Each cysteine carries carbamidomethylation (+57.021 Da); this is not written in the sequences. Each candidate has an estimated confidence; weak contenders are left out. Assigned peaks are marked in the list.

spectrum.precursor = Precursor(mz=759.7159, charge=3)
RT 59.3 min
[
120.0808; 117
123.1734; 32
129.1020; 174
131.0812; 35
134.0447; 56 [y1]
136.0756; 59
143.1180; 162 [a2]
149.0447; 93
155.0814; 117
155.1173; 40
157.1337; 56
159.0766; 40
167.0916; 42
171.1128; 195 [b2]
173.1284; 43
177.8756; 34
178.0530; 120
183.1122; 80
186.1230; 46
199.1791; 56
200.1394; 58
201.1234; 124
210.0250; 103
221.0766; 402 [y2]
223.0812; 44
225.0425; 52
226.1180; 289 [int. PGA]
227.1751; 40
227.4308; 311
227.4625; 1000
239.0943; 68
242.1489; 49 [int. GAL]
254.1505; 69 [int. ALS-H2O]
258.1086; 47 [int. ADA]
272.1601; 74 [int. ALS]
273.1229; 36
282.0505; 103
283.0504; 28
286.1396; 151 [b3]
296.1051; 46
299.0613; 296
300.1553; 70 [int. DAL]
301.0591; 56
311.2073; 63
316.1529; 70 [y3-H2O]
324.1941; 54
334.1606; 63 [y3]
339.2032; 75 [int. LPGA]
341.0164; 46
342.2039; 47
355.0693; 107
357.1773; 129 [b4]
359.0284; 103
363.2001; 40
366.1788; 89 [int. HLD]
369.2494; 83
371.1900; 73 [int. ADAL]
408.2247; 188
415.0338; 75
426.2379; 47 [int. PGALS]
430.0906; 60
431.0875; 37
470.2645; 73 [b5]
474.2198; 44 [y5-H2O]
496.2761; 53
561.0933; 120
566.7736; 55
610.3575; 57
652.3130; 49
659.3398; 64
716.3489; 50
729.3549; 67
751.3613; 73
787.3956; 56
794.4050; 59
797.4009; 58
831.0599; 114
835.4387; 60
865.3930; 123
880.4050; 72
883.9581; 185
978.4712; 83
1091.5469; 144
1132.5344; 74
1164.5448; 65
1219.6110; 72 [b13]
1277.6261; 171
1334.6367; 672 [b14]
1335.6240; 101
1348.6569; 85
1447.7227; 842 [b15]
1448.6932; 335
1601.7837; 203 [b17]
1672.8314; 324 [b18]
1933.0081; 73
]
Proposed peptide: VADALANAAGHLDDLPGALSALSD - 99%
Molecular formula: C97H157N27O36
Explained intensity: 39%
Backbone bonds with an ion: 12 of 23
Peptide ends: one end was not made by the enzyme

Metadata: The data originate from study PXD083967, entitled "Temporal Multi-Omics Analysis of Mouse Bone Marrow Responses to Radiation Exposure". The specimen is from Mus musculus. Mouse bone marrow was collected at 1, 6 and 24 hours after whole-body X-ray irradiation and compared with non-irradiated mice. The study integrates proteomics, metabolomics and transcriptomics to follow the time-dependent radiation response. Recorded for this sample: strain: C57BL/6; material: bone marrow; method: proteomics LC-MS/MS, Orbitrap Exploris 240. Protease: trypsin.